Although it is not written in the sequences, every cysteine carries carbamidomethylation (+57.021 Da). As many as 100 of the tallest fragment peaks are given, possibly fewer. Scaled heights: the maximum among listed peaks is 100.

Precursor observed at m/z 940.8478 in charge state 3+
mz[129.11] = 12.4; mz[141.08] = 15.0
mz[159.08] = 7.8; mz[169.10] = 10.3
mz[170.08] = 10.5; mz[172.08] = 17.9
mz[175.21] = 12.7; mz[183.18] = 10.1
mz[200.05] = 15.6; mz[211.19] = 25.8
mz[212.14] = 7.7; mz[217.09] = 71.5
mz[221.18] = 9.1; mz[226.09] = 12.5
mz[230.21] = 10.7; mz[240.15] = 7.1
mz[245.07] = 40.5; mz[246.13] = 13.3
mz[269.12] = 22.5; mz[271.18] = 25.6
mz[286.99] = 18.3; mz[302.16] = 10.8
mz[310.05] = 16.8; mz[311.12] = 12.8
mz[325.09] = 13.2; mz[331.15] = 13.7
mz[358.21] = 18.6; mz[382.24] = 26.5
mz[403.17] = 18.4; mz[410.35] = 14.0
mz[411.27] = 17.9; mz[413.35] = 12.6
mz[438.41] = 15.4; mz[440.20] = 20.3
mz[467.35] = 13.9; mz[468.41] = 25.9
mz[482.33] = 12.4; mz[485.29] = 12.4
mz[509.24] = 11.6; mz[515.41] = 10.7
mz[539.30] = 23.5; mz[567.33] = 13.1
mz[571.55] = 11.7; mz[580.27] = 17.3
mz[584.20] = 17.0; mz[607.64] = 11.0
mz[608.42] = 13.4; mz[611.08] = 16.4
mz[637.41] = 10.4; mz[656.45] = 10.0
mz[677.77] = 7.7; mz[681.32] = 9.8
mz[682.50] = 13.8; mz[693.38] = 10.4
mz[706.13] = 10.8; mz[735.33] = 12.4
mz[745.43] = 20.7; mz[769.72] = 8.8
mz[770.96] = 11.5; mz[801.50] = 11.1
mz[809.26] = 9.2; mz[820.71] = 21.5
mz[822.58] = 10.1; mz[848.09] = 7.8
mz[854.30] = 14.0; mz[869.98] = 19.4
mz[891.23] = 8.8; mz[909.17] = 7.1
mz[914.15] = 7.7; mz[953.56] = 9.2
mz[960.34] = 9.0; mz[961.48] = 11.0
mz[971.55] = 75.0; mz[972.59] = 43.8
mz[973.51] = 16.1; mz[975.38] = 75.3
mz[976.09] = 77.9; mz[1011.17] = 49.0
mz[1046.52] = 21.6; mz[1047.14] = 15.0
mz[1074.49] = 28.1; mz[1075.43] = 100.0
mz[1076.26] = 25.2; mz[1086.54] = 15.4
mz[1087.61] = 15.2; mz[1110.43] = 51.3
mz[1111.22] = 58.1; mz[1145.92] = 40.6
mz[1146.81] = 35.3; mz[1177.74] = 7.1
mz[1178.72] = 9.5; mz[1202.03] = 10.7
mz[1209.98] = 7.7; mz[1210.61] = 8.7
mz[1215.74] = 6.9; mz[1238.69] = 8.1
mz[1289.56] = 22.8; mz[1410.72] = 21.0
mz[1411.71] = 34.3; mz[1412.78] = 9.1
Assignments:
175.21: y1 +R
745.43: y7
971.55: y9 +PE
1086.54: y10 +D
820.71: y16²⁺
869.98: y17²⁺ +V
975.38: y19²⁺ +PL
1046.52: y21²⁺ +AA
1074.49: y22²⁺ +G
1110.43: y23²⁺ +A
1209.98: y25²⁺ +QA
245.07: b2 +ML
302.16: b3 +G
403.17: b4 +T
801.50: b9
271.18: y2-NH3
953.56: y9-H2O
584.20: b6-H2O
854.30: b10-H2O
217.09: a2
706.13: b16²⁺ or y13²⁺
1145.92: y24²⁺ or b24²⁺
1410.72: y13 or b16
972.59: y9 iso1
Top hit: MLGTQAAGAAPLVTGAPVKDPETIATAIR
Reliability: 0.99
Not ruled out: none in contention
Mods: none | Formula: C123H210N34O39S | Calculated mass: 2819.5215 Da | Precursor mass error: +0.0 ppm | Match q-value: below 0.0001 | Organism: Mycolicibacterium smegmatis | Neutral mass: 2819.522 Da

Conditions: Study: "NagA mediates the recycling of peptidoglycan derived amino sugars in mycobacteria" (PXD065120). Taxon: Mycolicibacterium smegmatis. Conditions of this sample: material: whole cells; medium: Middlebrook 7H9; time: mid-exponential phase (OD600 0.8); genotype: nagA deletion mutant. Proteins were subjected to digestion with trypsin. What were the spectra measured on? Orbitrap Fusion. Expect fragment mass errors of up to 0.5 m/z.